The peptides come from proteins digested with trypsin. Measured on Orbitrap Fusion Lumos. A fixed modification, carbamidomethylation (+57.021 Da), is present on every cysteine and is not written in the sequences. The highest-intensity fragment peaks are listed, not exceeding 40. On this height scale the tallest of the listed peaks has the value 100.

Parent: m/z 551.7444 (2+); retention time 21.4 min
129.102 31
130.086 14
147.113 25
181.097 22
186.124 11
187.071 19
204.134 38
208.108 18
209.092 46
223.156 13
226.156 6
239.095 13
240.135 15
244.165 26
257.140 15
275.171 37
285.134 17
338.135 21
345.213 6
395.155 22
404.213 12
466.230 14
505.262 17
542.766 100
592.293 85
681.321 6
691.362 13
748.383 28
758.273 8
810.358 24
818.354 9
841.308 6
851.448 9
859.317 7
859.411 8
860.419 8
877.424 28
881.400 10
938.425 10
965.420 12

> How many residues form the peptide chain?
Residues: 9.

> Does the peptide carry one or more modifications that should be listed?
No modifications to list.

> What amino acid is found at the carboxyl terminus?
The residue is lysine (K).

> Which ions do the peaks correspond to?
y_1+: 147.113
y_2+: 244.165
y_3+: 345.213
y_7+: 818.354
y_8+: 965.420
b_2+: 285.134
b_6+: 758.273
b_7+: 859.317
y_1-H2O+: 129.102
y_1-NH3+: 130.086
y_2-H2O+: 226.156
b_7-H2O+: 841.308
a_2+: 257.140

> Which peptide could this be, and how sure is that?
{"HFNDEDTPK": "firm, 99%"}
Another precursor seems to contribute: QPEGVSTEAGK [z=2] - y_2+ 204.134, y_3+ 275.171, y_4+ 404.213, y_5+ 505.262, y_6+ 592.293, y_7+ 691.362, y_8+ 748.383, y_9+ 877.424